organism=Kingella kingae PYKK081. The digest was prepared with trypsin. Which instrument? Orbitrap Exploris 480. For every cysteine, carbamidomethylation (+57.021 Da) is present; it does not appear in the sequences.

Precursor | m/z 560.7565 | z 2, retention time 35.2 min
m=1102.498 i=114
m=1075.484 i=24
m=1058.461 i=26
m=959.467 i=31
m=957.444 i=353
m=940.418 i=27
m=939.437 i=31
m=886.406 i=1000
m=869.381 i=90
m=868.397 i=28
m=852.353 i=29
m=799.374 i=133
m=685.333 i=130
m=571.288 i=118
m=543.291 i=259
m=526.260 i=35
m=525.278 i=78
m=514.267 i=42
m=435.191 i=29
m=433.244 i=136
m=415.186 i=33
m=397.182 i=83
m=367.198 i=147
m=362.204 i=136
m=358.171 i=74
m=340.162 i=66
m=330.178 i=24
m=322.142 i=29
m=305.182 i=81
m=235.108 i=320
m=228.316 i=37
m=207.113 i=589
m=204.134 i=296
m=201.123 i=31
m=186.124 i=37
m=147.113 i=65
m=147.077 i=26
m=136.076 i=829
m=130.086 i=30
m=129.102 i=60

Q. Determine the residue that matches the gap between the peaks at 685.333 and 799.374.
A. The spacing of 114.041 matches asparagine (N), whose residue mass is 114.043.

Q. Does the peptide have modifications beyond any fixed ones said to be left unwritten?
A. Modifications to report: none.

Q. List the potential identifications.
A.
1. YASNNGFYGK	almost certain, 99%

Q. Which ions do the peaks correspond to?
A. {"y1-H2O": 129.102, "y1-NH3": 130.086, "imm(Y)": 136.076, "y1": 147.113, "y2-H2O": 186.124, "y2": 204.134, "a2": 207.113, "b2": 235.108, "b3": 322.142, "y3": 367.198, "y8-NH3++": 435.191, "y4": 514.267, "y5": 571.288, "y6": 685.333, "y7": 799.374, "y8-H2O": 868.397, "y8-NH3": 869.381, "y8": 886.406, "y9-H2O": 939.437, "y9-NH3": 940.418, "y9": 957.444}

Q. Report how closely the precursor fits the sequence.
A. Referenced to the computed m/z of 560.7565, the error is -0.1 ppm.

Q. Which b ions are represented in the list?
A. b2 and b3.

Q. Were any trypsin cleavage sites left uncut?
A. There are none.